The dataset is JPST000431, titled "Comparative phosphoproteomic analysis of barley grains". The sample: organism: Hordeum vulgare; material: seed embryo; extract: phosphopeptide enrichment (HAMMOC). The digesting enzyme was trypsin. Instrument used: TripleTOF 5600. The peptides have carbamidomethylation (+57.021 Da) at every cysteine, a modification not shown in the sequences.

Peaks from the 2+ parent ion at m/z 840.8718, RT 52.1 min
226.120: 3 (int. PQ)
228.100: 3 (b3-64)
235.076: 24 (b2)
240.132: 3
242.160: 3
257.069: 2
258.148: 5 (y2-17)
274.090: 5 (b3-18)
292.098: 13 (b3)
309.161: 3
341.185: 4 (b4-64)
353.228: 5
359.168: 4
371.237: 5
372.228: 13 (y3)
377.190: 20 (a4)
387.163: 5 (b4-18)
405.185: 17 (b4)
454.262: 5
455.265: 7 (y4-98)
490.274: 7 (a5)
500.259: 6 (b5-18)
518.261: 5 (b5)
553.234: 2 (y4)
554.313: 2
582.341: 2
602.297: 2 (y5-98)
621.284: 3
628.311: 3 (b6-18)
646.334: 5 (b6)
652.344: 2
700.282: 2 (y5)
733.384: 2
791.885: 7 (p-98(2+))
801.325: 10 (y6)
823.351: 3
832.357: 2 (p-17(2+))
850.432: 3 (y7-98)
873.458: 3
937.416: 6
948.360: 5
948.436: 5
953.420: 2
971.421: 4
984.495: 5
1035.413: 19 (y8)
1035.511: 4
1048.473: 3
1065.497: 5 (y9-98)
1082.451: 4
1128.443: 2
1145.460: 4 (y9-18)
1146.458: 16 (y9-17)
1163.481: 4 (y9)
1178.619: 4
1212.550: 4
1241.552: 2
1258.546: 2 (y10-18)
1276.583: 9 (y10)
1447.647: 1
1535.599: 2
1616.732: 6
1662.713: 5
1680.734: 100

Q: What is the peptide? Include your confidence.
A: M[+15.9949]SGLLQSFTM[+15.9949]T[+79.9663]PQK, 0.99

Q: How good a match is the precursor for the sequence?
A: Calculated m/z: 840.8723; error: -0.6 ppm.

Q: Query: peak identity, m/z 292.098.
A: Assignment for m/z 292.098: b3, i.e. the first 3 residues (MSG), charge 1+.

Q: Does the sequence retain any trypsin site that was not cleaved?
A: No missed cleavages.